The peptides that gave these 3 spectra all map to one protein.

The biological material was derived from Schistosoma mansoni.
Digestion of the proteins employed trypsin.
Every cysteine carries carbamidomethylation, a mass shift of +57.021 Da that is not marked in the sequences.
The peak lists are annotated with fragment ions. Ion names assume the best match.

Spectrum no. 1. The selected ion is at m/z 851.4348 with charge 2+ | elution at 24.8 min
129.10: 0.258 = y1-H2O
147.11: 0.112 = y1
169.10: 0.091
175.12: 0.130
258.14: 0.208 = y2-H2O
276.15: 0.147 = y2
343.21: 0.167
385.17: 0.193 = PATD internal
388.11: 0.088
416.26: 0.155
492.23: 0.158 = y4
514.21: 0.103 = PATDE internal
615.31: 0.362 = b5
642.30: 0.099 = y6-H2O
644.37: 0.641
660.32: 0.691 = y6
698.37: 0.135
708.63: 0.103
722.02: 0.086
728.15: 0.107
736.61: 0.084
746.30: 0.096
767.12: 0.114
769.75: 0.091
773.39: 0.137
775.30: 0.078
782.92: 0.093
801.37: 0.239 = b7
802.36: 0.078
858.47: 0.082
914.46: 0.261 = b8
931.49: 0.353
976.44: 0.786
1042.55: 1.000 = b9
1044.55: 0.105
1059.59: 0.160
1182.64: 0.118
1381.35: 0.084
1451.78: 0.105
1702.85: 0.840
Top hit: TIREDGELKPATDEK
Match confidence: 99%
Lower-ranked matches: none close

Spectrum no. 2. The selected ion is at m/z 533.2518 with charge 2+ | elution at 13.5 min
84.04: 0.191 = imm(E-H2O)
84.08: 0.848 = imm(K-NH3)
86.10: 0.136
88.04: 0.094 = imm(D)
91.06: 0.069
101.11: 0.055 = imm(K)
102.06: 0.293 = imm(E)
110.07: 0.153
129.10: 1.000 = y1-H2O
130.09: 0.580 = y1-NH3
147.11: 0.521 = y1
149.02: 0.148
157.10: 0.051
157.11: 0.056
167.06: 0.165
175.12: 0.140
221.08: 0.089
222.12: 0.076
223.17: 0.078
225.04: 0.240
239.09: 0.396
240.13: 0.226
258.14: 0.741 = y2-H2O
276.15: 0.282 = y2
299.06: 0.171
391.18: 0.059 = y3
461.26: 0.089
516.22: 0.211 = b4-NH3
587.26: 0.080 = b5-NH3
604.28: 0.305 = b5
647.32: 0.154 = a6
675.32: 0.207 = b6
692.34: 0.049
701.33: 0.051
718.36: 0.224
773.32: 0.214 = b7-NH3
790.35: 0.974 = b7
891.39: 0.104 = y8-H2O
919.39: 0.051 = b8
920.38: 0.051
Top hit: RFNDAADEK
Match confidence: 99%
Lower-ranked matches: none close

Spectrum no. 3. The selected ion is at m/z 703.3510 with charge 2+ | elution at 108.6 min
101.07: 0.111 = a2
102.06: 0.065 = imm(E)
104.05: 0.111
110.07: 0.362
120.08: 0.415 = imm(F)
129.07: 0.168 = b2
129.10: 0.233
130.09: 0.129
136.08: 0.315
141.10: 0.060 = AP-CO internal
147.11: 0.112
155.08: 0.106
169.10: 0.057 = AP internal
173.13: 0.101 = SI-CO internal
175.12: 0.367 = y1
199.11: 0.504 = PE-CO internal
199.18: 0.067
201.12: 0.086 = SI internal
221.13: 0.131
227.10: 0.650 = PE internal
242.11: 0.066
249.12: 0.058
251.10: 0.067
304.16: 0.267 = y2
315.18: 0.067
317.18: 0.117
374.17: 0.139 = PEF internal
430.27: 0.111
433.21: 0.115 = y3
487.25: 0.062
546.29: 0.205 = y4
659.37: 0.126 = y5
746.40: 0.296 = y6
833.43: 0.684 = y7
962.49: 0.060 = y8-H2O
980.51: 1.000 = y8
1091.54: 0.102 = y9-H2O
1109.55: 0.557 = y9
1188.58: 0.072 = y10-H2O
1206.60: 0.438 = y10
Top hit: AGAPEFSSILEER
Match confidence: 99%
Lower-ranked matches: none close

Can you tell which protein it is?
ATP synthase subunit alpha (G4VLJ0).

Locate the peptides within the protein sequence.
AGAPEFSSILEER (38-50), RFNDAADEK (223-231), TIREDGELKPATDEK (517-531).

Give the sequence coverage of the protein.
covered=37; length=547 residues; coverage=7%